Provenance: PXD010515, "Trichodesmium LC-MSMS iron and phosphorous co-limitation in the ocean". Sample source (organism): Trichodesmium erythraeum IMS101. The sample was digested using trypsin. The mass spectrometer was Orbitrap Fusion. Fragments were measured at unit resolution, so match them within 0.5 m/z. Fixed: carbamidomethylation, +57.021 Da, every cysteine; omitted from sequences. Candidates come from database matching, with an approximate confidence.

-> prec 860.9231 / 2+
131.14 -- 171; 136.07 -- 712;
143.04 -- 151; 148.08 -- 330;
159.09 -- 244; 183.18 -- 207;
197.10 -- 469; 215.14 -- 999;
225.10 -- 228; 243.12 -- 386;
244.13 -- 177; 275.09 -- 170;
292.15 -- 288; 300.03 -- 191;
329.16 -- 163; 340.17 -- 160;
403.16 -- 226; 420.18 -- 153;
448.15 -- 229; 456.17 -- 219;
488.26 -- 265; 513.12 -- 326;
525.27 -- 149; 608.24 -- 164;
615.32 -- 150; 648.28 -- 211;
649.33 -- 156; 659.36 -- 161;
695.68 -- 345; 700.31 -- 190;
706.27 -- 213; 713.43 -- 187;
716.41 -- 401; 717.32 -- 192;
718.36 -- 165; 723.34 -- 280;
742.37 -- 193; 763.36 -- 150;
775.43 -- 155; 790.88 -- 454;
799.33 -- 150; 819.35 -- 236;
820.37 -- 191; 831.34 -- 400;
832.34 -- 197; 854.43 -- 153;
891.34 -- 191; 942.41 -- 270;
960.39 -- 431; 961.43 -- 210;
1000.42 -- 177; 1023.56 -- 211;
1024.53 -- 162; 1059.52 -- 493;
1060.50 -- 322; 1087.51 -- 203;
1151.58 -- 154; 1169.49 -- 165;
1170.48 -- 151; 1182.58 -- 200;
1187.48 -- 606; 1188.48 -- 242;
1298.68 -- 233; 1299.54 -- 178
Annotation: {"a(2)": 215.14, "Imm-Y": 136.07, "y(10)": 1187.48, "y(9)": 1059.52, "y(8)": 960.39, "y(6)": 716.41, "y(7)": 831.34, "b(2)": 243.12, "y(1)": 148.08, "y(9) iso1": 1060.50, "y(8)-H2O": 942.41, "y(10) iso1": 1188.48, "b(2)-H2O": 225.10, "y(8) iso1": 961.43, "y(7) iso1": 832.34, "y(6) iso1": 717.32}
Top hit: ELYQQVEDRIEGIE (very high)
PTMs: none
Calculated monoisotopic mass: 1719.8315 Da
Intensity explained: 39%
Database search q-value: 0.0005
Species: Trichodesmium erythraeum
Neutral mass: 1719.832 Da
Stretches of unproven order: E1-L2, Y3-Q4, R9-I13